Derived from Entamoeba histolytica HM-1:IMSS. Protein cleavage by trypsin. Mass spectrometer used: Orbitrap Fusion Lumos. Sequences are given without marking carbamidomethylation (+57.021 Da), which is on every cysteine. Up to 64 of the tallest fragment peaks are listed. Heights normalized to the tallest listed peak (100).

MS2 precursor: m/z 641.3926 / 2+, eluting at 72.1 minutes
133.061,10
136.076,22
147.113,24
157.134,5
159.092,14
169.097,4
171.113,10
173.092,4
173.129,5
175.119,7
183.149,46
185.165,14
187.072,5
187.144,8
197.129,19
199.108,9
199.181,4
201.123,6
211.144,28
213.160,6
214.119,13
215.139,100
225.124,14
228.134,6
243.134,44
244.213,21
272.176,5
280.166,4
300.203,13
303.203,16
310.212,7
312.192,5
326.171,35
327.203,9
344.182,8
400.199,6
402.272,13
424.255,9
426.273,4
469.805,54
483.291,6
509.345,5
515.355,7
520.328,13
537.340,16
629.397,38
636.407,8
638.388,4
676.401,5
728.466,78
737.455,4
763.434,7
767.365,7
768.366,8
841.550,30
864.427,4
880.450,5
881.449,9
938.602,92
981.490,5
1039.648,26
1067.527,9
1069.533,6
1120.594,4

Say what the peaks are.
  147.113 y1+
  303.203 y3+
  402.272 y4+
  515.355 y5+
  629.397 y6+
  728.466 y7+
  841.550 y8+
  938.602 y9+
  469.805 y9++
  1039.648 y10+
  520.328 y10++
  243.134 b2+
  344.182 b3+
  225.124 b2-H2O+
  326.171 b3-H2O+
  215.139 a2+
  171.113 TP-CO internal
  183.149 PI-CO internal
  185.165 IV-CO internal
  199.108 TP internal
  211.144 PI internal
  213.160 IV internal
  214.119 VN internal
  228.134 NL internal
  310.212 PIV internal
  312.192 ITP internal
  327.203 IVN internal
  424.255 PIVN internal
  426.273 VNLV internal
  537.340 PIVNL internal
  636.407 PIVNLV internal

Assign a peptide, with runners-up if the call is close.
{"EITPIVNLVGVK": "firm, 99%"}

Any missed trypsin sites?
Count: 0.